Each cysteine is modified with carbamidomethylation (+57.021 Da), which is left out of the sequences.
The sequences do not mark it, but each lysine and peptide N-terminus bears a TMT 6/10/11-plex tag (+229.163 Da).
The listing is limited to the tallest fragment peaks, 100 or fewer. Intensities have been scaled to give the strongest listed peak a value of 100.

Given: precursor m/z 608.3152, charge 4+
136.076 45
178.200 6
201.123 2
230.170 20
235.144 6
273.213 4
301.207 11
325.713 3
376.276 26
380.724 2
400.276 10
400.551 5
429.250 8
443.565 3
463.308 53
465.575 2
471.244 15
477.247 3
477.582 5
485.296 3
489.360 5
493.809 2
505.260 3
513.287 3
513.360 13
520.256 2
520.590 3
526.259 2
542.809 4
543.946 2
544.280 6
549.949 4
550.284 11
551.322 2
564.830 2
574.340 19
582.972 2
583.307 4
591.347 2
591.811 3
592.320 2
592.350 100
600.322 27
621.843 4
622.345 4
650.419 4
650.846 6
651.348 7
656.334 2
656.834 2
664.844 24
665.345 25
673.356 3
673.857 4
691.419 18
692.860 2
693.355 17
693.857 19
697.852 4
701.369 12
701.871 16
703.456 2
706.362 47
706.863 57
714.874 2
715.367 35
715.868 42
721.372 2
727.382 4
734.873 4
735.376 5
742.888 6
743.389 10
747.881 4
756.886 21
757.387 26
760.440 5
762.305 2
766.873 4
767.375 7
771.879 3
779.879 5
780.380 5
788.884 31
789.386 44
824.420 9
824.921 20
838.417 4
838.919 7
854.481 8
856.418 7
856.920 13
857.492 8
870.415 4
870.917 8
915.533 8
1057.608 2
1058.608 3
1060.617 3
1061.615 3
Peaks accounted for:
  376.276 y1 +K
  463.308 y2 +S
  592.350 y3 +E
  691.419 y4 +V
  854.481 y5 +Y
  301.207 b1 +A
  400.276 b2 +V
  513.360 b3 +I
  650.419 b4 +H
  325.713 b4 2+
  485.296 b6 2+ +YR
  542.809 b7 2+ +D
  600.322 b8 2+ +D
  400.551 b8 3+
  664.844 b9 2+ +E
  443.565 b9 3+
  715.367 b10 2+ +T
  477.247 b10 3+
  788.884 b11 2+ +M(+15.99)
  526.259 b11 3+
  870.415 b12 2+ +Y
  574.340 y3-H2O
  591.811 b8-NH3 2+
  656.334 b9-NH3 2+
  706.362 b10-H2O 2+
  779.879 b11-H2O 2+
  273.213 a1
  136.076 Y immonium
  230.170 tag ion
  477.582 b10 3+ iso1
  656.834 b9-NH3 2+ iso1
  665.345 b9 2+ iso1
  706.863 b10-H2O 2+ iso1
  715.868 b10 2+ iso1
  780.380 b11-H2O 2+ iso1
  789.386 b11 2+ iso1
Top candidate: AVIHYRDDETM(+15.99)YVESK
Chance of being right: 0.99
Modified residues: oxidation on M11
Elemental formula: C101[13C]8H170N24[15N]2O34S
Apparently also in the isolation window: APDVDIK (2+, m/z 608.37): y2 489.360, b3 513.287, y4 703.456, b5 727.382, y6 915.533

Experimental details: The sample originates from Mus musculus. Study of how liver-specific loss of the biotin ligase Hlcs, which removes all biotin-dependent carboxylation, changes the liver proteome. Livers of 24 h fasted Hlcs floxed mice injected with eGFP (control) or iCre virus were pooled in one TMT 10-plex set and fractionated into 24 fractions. Sample details: run type: fraction series; material: liver; genotype: Hlcs floxed; time: 24 h fasted; tmt mix: eGFP-injected control and iCre-injected Hlcs liver knockout; fraction: 14. The peptides come from proteins digested with trypsin. Acquired on Orbitrap Fusion Lumos with HCD.